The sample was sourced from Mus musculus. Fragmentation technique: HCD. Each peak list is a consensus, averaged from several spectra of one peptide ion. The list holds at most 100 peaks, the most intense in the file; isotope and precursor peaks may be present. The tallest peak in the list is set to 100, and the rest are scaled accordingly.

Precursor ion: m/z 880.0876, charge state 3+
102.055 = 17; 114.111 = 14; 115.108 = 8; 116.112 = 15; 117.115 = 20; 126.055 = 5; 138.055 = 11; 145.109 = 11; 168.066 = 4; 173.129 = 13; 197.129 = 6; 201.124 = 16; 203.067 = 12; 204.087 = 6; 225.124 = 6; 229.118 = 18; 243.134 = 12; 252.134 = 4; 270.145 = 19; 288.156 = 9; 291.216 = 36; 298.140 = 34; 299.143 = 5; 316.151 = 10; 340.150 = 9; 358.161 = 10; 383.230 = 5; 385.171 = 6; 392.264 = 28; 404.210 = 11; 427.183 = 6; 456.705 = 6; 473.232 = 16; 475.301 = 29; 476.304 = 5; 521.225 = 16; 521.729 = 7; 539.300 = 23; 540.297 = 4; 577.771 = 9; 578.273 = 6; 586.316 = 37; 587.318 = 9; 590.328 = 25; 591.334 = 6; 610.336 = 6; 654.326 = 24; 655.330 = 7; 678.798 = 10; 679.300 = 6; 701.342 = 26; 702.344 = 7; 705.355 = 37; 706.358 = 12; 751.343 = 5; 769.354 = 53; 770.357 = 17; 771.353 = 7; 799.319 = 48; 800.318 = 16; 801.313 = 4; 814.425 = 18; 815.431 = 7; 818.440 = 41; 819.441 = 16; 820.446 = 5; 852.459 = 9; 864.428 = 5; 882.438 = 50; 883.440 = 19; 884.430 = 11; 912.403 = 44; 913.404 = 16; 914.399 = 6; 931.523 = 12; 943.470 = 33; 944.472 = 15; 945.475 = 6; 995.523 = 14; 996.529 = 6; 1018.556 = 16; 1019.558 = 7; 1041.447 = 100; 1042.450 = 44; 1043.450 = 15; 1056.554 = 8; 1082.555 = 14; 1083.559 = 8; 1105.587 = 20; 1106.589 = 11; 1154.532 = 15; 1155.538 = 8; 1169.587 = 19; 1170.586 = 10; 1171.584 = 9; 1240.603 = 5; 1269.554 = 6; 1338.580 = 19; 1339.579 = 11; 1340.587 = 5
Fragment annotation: 291.216 [y1 +K(itraq4)] | 392.264 [y2 +T] | 539.300 [y3 +M(ox)] | 654.326 [y4 +D] | 769.354 [y5 +D] | 882.438 [y6 +L] | 995.523 [y7 +L] | 1082.555 [y8 +S] | 1169.587 [y9 +S] | 404.210 [b2 +(itraq4)-VC(cam)] | 799.319 [b5 +S(ph)ID] | 912.403 [b6 +L] | 1041.447 [b7 +E] | 1154.532 [b8 +I] | 1269.554 [b9 +D] | 475.301 [y3-CH4SO] | 590.328 [y4-CH4SO] | 705.355 [y5-CH4SO] | 751.343 [y5-H2O] | 818.440 [y6-CH4SO] | 864.428 [y6-H2O] | 931.523 [y7-CH4SO] | 1018.556 [y8-CH4SO] | 1105.587 [y9-CH4SO] | 473.232 [b3-H3PO4] | 586.316 [b4-H3PO4] | 701.342 [b5-H3PO4] | 814.425 [b6-H3PO4] | 943.470 [b7-H3PO4] | 1056.554 [b8-H3PO4] | 1338.580 [b10-H2O] | 173.129 [int(SL-CO)] | 201.124 [int(SL)] | 203.067 [int(DS)] | 225.124 [int(LE-H2O)] | 229.118 [int(ID)] | 243.134 [int(LE)] | 270.145 [int(SLS-H2O)] | 288.156 [int(SLS)] | 298.140 [int(IDS-H2O)] | 316.151 [int(IDS)] | 340.150 [int(DLE-H2O)] | 358.161 [int(DLE)] | 102.055 [immonium E] | 145.109 [intact tag] | 114.111 [tag reporter] | 115.108 [tag reporter] | 116.112 [tag reporter] | 117.115 [tag reporter] | 299.143 [int(IDS-H2O) iso1] | 476.304 [y3-CH4SO iso1] | 540.297 [y3 iso1] | 587.318 [b4-H3PO4 iso1] | 591.334 [y4-CH4SO iso1] | 655.330 [y4 iso1] | 702.344 [b5-H3PO4 iso1] | 706.358 [y5-CH4SO iso1] | 770.357 [y5 iso1] | 771.353 [y5 iso2] | 800.318 [b5 iso1] | 801.313 [b5 iso2] | 815.431 [b6-H3PO4 iso1] | 819.441 [y6-CH4SO iso1] | 820.446 [y6-CH4SO iso2] | 883.440 [y6 iso1] | 884.430 [y6 iso2] | 913.404 [b6 iso1] | 914.399 [b6 iso2] | 944.472 [b7-H3PO4 iso1] | 945.475 [b7-H3PO4 iso2] | 996.529 [y7 iso1] | 1019.558 [y8-CH4SO iso1] | 1042.450 [b7 iso1] | 1043.450 [b7 iso2] | 1083.559 [y8 iso1] | 1106.589 [y9-CH4SO iso1] | 1155.538 [b8 iso1] | 1170.586 [y9 iso1] | 1171.584 [y9 iso2] | 1339.579 [b10-H2O iso1] | 1340.587 [b10-H2O iso2]
Candidate peptides: {"(itraq4)-VC(cam)S(ph)IDLEIDSLSSLLDDM(ox)TK(itraq4)": "99%"}
Modified residues: an iTRAQ 4-plex tag on the N-terminus, carbamidomethylation on C2, phosphorylation on S3, oxidation on M18 and an iTRAQ 4-plex tag on K20; Elemental formula: C102[13C]6H185N24[15N]2O43PS2; Share of listed intensity explained: 91%; Order not shown by the fragments: V1-C2, S3-D5, S10-L11